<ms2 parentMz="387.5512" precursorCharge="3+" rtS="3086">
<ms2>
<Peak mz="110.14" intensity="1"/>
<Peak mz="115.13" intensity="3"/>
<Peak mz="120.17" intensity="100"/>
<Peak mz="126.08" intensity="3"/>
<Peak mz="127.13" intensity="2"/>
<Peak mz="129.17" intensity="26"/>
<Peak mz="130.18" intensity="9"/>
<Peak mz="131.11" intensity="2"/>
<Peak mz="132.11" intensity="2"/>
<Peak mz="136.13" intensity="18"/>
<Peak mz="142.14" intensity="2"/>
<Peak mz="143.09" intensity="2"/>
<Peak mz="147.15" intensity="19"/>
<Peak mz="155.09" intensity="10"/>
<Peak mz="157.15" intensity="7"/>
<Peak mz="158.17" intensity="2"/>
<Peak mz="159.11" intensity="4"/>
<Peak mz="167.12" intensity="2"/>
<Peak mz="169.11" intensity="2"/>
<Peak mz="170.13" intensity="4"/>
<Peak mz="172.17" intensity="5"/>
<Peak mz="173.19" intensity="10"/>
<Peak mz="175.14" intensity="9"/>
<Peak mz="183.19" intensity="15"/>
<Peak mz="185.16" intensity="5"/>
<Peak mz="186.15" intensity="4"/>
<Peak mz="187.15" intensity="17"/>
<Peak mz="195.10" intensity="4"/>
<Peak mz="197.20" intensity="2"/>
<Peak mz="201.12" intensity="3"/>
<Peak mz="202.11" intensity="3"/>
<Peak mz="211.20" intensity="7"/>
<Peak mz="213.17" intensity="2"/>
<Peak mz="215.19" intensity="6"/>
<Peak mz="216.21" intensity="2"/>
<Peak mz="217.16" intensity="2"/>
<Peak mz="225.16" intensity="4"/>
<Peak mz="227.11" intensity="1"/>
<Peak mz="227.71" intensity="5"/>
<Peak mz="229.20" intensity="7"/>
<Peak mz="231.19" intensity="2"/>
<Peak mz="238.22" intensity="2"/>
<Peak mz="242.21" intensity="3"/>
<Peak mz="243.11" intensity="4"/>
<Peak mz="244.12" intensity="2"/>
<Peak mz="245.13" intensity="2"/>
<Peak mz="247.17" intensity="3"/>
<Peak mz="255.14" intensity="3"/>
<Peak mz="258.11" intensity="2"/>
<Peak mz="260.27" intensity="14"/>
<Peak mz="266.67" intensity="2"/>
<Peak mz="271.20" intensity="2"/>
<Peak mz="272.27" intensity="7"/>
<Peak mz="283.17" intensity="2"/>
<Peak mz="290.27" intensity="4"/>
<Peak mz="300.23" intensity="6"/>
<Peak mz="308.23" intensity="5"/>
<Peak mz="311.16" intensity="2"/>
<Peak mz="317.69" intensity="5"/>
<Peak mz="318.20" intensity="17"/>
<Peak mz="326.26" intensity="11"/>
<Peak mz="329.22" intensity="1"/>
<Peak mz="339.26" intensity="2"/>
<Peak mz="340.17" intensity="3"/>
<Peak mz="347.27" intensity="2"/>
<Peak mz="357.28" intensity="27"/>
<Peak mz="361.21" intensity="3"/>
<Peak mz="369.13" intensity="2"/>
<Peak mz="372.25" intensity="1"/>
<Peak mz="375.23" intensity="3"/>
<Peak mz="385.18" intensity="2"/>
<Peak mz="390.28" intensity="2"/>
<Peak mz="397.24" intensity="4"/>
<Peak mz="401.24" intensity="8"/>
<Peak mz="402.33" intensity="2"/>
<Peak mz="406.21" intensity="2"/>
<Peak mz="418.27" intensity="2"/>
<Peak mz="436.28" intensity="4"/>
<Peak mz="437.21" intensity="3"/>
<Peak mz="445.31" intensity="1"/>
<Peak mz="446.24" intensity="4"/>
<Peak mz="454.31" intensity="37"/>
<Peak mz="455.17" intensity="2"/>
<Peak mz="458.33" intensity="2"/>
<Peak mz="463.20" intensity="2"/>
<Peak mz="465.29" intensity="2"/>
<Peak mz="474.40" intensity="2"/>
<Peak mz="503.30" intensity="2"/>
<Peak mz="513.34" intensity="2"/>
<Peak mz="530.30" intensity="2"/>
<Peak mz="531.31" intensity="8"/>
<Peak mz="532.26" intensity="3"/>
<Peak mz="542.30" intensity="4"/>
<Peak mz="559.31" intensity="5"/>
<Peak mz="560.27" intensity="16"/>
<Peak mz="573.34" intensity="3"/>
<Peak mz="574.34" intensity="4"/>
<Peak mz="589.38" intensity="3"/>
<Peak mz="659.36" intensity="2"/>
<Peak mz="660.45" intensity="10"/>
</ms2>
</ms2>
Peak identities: 147.15 -> y1, 260.27 -> y2, 357.28 -> y3, 454.31 -> y4, 115.13 -> b2, 397.24 -> b5, 560.27 -> b6, 129.17 -> y1-H2O, 225.16 -> b3-H2O, 215.19 -> a3, 120.17 -> imm(F), 136.13 -> imm(Y), 455.17 -> y4 M+1
Rank 1: GGKPGYFPPLK (99%)
PTMs: none
Molecular formula: C57H85N13O13
Theoretical neutral mass: 1159.6390 Da
Precursor mass error: -6.2 ppm
Share of listed intensity explained: 45%
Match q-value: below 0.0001
From protein: Chloroplast light harvesting protein (AB1Y20_022771, A0AB34JK05)
Protein positions: 157-167
Stretches of unproven order: K3-G5

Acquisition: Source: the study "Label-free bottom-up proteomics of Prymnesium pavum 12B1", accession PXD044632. The sample originates from Prymnesium parvum. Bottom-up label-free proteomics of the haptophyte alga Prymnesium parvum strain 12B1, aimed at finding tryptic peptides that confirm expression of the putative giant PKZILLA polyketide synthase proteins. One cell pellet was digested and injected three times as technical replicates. Sample details: strain: 12B1; material: lyophilized cell pellet; extract: tryptic peptides (urea/SDS lysate). The proteins were cleaved with trypsin. Fragmentation by HCD; spectra measured on Orbitrap Fusion. The fragment scans are low resolution (about ±0.5 m/z).